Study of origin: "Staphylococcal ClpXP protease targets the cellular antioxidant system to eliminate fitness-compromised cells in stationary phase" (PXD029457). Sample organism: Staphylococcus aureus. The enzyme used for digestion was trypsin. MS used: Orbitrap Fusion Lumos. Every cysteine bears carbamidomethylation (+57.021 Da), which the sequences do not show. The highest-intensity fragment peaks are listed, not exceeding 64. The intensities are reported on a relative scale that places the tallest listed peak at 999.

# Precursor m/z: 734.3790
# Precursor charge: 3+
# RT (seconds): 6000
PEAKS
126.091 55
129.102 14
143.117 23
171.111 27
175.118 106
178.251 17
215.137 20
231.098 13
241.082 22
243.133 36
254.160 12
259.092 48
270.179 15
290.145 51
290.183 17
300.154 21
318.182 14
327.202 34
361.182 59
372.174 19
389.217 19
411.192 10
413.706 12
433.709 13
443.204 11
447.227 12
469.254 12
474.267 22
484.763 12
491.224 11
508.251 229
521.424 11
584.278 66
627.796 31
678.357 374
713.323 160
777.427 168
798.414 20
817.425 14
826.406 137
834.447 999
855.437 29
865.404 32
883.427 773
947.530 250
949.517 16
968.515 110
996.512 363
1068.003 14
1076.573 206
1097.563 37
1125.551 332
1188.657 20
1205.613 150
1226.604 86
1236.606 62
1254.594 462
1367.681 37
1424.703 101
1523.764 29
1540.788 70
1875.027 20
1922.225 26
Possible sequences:
- RPNTDELGLEELGVK[Acetyl]FADR (90%)
Molecular formula: C95H153N27O33
Monoisotopic mass: 2200.1124 Da
Cleavages seen: 16 of 18
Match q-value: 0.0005
Precursor neutral mass: 2200.115 Da
Labelled peaks: imm. K(ac)-NH3 (126.091), imm. K(ac) (143.117), int(LG) (171.111), y1 (175.118), int(EL-CO) (215.137), int(EE-CO) (231.098), int(EE-H2O) (241.082), int(EL) (243.133), b2 (254.160), int(EE) (259.092), int(VK[Acetyl]) (270.179), y2 (290.145), int(ELG) (300.154), int(K[Acetyl]F) (318.182), int(GVK[Acetyl]) (327.202), y3 (361.182), int(LEE) (372.174), y6 2+ (389.217), b7 2+ (413.706), b8-NH3 2+ (433.709), b4 (469.254), y8 2+ (474.267), y4-NH3 (491.224), y4 (508.251), b5 (584.278), b11 2+ (627.796), y5 (678.357), b6 (713.323), y6 (777.427), a7 (798.414), y7-NH3 (817.425), b7 (826.406), y7 (834.447), a8 (855.437), b8 (883.427), y8 (947.530), a9 (968.515), b9 (996.512), y9 (1076.573), a10 (1097.563), b10 (1125.551), y10 (1205.613), a11 (1226.604), b11 (1254.594), b12 (1367.681), b13 (1424.703), b14 (1523.764)